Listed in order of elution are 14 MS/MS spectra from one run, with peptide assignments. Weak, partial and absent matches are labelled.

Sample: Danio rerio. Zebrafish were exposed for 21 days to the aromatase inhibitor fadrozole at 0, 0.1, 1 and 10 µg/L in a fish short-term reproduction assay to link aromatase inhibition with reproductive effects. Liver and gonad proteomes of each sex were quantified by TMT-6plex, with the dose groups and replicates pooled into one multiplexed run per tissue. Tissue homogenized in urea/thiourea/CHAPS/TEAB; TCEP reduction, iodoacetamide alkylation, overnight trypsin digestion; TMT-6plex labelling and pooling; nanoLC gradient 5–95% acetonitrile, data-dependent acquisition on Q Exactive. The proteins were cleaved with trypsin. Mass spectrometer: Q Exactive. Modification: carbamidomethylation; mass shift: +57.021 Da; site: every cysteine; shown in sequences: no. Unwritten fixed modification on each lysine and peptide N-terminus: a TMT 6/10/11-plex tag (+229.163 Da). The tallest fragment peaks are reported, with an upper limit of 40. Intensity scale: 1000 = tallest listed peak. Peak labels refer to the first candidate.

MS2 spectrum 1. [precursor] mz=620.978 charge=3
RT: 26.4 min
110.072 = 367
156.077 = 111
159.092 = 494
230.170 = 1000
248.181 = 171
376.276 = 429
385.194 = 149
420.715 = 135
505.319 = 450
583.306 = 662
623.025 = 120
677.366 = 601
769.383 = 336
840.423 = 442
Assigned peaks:
376.276  y1
505.319  y2
677.366  y4
583.306  b3
769.383  b4
385.194  b4++
840.423  b5
420.715  b5++
110.072  immonium H
159.092  immonium W
230.170  cleaved tag
Match: HSEWAMNVGDEK, probability 99%
Source protein: Catechol O-methyltransferase A (comta, F4ZGF2); Protein positions: 77-88

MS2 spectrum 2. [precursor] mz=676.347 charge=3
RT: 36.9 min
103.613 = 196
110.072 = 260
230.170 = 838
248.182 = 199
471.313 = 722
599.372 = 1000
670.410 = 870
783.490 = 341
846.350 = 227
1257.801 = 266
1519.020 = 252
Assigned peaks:
846.350  y7
471.313  b2
599.372  b3
670.410  b4
783.490  b5
110.072  immonium H
230.170  cleaved tag
Match: LQQALMPAVDHATCSR, probability 90%
Source protein: Elastase 3 like isoform X1 (ela3l, A0A8M9QDY3); Protein positions: 173-188

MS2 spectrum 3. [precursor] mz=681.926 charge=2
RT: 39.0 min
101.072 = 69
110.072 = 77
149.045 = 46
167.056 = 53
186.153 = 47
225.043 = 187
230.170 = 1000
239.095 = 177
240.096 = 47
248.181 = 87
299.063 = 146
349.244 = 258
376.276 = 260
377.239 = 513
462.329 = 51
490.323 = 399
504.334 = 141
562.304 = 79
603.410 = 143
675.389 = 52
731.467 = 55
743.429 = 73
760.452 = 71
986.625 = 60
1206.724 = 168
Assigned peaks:
376.276  y1
504.334  y2
760.452  y4
986.625  y6
377.239  b1
490.323  b2
603.410  b3
731.467  b4
743.429  y4-NH3
349.244  a1
462.329  a2
101.072  immonium Q
230.170  cleaved tag
Match: FLIQQQK, probability 99%
Source protein: Cytochrome P450 2K22 (cyp2k22, A0AC58J0Y3); Protein positions: 277-283

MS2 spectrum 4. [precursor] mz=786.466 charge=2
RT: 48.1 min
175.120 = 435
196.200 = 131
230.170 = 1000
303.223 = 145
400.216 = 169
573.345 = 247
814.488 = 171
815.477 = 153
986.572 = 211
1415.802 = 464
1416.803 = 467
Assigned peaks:
175.120  y1
815.477  y8
573.345  b3
814.488  b6
986.572  b8
303.223  a1
230.170  cleaved tag
Match: TIELAGATVQAIR, probability 90%
Source protein: Dimethylglycine dehydrogenase, mitochondrial (dmgdh, A0AC58IBU5); Protein positions: 659-671

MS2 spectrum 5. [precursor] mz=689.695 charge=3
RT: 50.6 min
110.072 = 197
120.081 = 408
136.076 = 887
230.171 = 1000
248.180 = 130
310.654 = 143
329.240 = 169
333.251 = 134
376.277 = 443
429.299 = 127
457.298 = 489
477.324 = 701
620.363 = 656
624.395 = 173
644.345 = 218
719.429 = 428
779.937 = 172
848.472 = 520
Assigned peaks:
376.277  y1
477.324  y2
624.395  y3
329.240  b1
457.298  b2
620.363  b3
719.429  b4
848.472  b5
429.299  a2
120.081  immonium F
136.076  immonium Y
230.171  cleaved tag
Match: VQYVEYTDDTFTK, probability 90%
Source protein: ferroxidase (cp, Q7ZU12); Protein positions: 424-436

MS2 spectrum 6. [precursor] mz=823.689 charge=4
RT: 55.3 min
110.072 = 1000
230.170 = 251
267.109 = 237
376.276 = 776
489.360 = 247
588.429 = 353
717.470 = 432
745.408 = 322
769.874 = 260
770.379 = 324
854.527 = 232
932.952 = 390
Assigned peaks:
376.276  y1
489.360  y2
588.429  y3
717.470  y4
854.527  y5
745.408  b5
769.874  b13++
932.952  b16-NH3++
267.109  int. HE
110.072  immonium H
230.170  cleaved tag
770.379  b13++ isotope
Match: TSQAQSGQAPSHELETIITTQHEVLK, probability 90%
Source protein: Protein ERGIC-53 precursor (lman1, A0AB13A3S9); Protein positions: 367-392

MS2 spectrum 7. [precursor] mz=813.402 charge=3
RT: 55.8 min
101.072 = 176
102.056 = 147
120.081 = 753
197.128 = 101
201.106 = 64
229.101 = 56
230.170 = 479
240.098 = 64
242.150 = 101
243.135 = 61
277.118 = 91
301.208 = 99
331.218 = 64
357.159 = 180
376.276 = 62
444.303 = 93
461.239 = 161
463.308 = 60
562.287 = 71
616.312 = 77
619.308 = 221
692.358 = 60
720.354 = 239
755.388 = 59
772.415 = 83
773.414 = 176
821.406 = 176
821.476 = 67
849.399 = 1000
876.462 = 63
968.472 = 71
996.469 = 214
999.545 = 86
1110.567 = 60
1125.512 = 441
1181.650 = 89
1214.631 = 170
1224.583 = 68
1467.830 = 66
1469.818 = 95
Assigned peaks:
616.312  y5
772.415  y6
999.545  y8
1214.631  y10
301.208  b1
461.239  b2
562.287  b3
619.308  b4
720.354  b5
849.399  b6
996.469  b7
1125.512  b8
1224.583  b9
242.150  y2-H2O
243.135  y2-NH3
755.388  y6-NH3
1110.567  y9-NH3
692.358  a5
821.406  a6
968.472  a7
201.106  int. PM-CO
229.101  int. PM
277.118  int. EF
357.159  int. PMQ
101.072  immonium Q
102.056  immonium E
120.081  immonium F
230.170  cleaved tag
Match: ACTGTEFEVSQNLRPMQQI, probability 99%
Source protein: Succinyl-CoA:3-ketoacid-coenzyme A transferase (oxct1b, Q08CC2); Protein positions: 508-526

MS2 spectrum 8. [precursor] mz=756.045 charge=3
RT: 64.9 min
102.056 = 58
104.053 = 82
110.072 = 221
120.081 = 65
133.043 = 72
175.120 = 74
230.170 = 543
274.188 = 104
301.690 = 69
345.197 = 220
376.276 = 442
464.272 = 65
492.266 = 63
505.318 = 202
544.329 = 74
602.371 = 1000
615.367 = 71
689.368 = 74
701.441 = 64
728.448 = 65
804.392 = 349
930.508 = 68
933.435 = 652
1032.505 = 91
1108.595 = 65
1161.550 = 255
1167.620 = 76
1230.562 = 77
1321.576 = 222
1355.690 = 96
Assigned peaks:
376.276  y1
505.318  y2
602.371  y3
301.690  y3++
701.441  y4
689.368  b5
804.392  b6
933.435  b7
1032.505  b8
1161.550  b9
1321.576  b10
102.056  immonium E
104.053  immonium M
133.043  immonium C(cam)
230.170  cleaved tag
Match: GDVSTDEVECMLVPEK, probability 98%
Source protein: Uncharacterized protein LOC100141330 (zgc:171534, A8KB42); Protein positions: 162-177

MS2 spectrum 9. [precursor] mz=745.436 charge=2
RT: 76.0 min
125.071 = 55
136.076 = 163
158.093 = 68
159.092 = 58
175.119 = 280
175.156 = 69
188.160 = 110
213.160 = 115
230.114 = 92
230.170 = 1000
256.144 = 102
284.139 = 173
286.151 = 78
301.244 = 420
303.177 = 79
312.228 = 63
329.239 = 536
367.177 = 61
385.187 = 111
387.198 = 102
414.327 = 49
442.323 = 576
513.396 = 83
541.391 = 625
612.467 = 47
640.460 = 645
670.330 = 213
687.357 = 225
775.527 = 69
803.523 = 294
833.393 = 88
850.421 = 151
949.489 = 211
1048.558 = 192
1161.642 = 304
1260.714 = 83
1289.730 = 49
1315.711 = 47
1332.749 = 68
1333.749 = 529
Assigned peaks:
175.119  y1
303.177  y2
687.357  y5
850.421  y6
949.489  y7
1048.558  y8
1161.642  y9
329.239  b1
442.323  b2
541.391  b3
640.460  b4
803.523  b5
158.093  y1-NH3
286.151  y2-NH3
387.198  y3-NH3
670.330  y5-NH3
833.393  y6-NH3
301.244  a1
414.327  a2
513.396  a3
612.467  a4
775.527  a5
213.160  int. LV
230.114  int. TQ
256.144  int. PW-CO
284.139  int. PW
312.228  int. LVV
367.177  int. PWT-H2O
385.187  int. PWT
136.076  immonium Y
159.092  immonium W
230.170  cleaved tag
Match: VLVVYPWTQR, probability 99%
Source protein: Hemoglobin, beta adult 2 (hbba2, Q6ZM12); Protein positions: 32-41

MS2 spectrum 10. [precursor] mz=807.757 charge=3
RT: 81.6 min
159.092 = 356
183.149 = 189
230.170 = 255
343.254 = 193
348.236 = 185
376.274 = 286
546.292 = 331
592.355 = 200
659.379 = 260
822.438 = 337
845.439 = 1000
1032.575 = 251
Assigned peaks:
376.274  y1
592.355  y3
822.438  y5
1032.575  y7
546.292  b3
659.379  b4
845.439  b6
159.092  immonium W
230.170  cleaved tag
Match: CGVIGEIGTSWPITESEK, probability 90%
Source protein: N-acetyltaurine hydrolase (pter, Q0P3Z2); Protein positions: 164-181

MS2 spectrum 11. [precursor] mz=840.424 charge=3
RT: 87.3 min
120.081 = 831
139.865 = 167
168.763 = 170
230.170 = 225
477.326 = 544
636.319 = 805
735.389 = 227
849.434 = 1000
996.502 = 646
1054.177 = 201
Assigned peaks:
477.326  y2
636.319  b3
735.389  b4
849.434  b5
996.502  b6
120.081  immonium F
230.170  cleaved tag
Match: NYEVNFVIGEEFDEQTK, probability 90%
Source protein: Cellular retinol-binding protein type II (rbp2a, Q8UVG6); Protein positions: 60-76

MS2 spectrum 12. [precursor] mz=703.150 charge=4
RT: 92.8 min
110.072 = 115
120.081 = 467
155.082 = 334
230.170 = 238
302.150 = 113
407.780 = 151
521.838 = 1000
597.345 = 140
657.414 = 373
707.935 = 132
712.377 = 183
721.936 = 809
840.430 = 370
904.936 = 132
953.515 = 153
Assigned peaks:
597.345  y5
712.377  y6
840.430  y7
953.515  y8
407.780  b3++
521.838  b5++
657.414  b8++
721.936  b9++
155.082  int. PG
302.150  int. PGF
110.072  immonium H
120.081  immonium F
230.170  cleaved tag
Match: KVQLDLTGELPGFLQDTAHIR, probability 90%
Source protein: malate synthase (ugl, A0A0R4IAX5); Protein positions: 54-74

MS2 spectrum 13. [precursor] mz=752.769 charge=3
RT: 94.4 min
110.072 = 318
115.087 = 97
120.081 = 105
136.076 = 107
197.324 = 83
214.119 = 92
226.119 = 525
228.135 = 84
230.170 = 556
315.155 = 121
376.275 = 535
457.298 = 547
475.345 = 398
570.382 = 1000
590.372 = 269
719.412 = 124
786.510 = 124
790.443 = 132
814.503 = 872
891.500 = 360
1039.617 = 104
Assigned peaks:
376.275  y1
475.345  y2
590.372  y3
719.412  y4
891.500  y6
457.298  b2
570.382  b3
814.503  b5
1039.617  b7
786.510  a5
214.119  int. VN
226.119  int. PQ
228.135  int. NI
120.081  immonium F
230.170  cleaved tag
Match: LNIPFPQVNITAEDVK, probability 99%
Source protein: Si:ch73-55i23.1 (si:ch73-55i23.1, A0A0R4IGS2); Protein positions: 456-471

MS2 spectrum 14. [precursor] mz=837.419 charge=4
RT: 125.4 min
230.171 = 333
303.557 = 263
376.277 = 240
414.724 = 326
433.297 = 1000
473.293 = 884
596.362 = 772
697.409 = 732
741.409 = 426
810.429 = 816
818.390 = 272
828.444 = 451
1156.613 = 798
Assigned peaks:
376.277  y1
433.297  y2
596.362  y3
697.409  y4
473.293  b3
741.409  b7
828.444  b8
1156.613  b12
810.429  b8-H2O
230.171  cleaved tag
Match: TAAPGGGSVSAAIAAMGAALGCM(ox)VGQM(ox)TYGK, probability 55%; else TAAPGGGSVSAAIAAM(ox)GAALGCMVGQM(ox)TYGK, probability 35%
The site of the modification is ambiguous.
Source protein: Formimidoyltransferase-cyclodeaminase (ftcd, A0A8M1PIL2); Protein positions: 351-381